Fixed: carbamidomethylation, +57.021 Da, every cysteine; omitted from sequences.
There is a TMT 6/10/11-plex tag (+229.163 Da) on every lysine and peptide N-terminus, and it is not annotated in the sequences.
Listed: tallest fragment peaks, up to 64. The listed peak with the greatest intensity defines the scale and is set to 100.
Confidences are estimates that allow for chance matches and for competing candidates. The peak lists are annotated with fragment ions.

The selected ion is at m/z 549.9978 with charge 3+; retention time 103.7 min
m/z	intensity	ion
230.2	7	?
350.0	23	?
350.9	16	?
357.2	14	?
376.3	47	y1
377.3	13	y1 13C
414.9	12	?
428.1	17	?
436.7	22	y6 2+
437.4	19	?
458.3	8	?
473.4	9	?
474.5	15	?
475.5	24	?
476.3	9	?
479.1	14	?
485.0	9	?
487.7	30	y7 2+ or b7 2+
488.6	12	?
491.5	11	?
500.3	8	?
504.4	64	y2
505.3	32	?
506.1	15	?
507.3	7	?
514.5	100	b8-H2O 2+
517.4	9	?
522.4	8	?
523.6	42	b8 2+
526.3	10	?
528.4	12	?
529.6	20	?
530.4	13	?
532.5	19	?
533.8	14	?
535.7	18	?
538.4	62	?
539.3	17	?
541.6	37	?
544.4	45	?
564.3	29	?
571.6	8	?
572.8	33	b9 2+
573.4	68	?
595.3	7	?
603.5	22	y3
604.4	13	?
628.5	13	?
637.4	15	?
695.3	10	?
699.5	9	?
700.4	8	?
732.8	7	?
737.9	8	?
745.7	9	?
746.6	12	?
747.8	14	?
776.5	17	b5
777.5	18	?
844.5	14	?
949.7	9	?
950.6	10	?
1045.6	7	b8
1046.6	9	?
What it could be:
1) IAFNTPTAVQK [95%]
PTMs: only the fixed ones
Chemical formula: C70[13C]8H128N16[15N]2O20
Calculated mass: 1646.9761 Da
Mass error: -2.8 ppm
Matched intensity: 32%
Backbone bonds with an ion: 4 of 10
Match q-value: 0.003
Protein match: Integral membrane protein 2A (ITM2A, O43736)
Position in protein: 4-14
Protein's organism: Homo sapiens
Precursor neutral mass: 1646.972 Da

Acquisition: Species sampled: Homo sapiens. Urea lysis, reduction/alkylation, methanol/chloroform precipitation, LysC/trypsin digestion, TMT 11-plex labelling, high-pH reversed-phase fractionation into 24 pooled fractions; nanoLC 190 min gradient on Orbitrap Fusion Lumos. Conditions of this sample: run type: fraction series; strain: Jurkat; material: cells; health: T-cell acute lymphoblastic leukemia cell line; time: 4 hours; tmt channels: vehicle (DMSO) x3, ALV1 1 µM, ALV2 1 µM; fraction: 17. The sample was digested using trypsin. The measurements used Orbitrap Fusion Lumos as the mass spectrometer and CID for fragmentation. MS2 resolution: low (0.5 m/z tolerance).